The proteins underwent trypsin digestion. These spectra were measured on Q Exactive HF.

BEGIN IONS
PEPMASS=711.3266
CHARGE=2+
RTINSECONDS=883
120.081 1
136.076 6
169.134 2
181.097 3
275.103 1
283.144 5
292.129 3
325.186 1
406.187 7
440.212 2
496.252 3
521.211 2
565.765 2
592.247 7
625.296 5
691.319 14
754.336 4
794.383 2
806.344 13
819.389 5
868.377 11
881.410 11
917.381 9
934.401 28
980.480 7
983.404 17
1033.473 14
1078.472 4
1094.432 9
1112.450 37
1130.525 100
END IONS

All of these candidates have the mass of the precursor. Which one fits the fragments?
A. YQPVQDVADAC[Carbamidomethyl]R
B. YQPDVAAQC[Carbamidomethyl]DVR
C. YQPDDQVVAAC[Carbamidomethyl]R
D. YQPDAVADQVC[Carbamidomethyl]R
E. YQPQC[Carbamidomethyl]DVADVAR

A fits best. Compare the matched b and y ions: 10 for A, 5 for B, 5 for C, 4 for D and 4 for E.

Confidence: 99%
Fragment ions: Imm-Y at 136.076, b2-NH3 at 275.103, b2 at 292.129, int QPV at 325.186, y3 at 406.187, int PVQD at 440.212, y4 at 521.211, y10^2 at 565.765, y5 at 592.247, y6 at 691.319, y7 at 806.344, y8-NH3 at 917.381, y8 at 934.401, y9 at 1033.473, y10 at 1130.525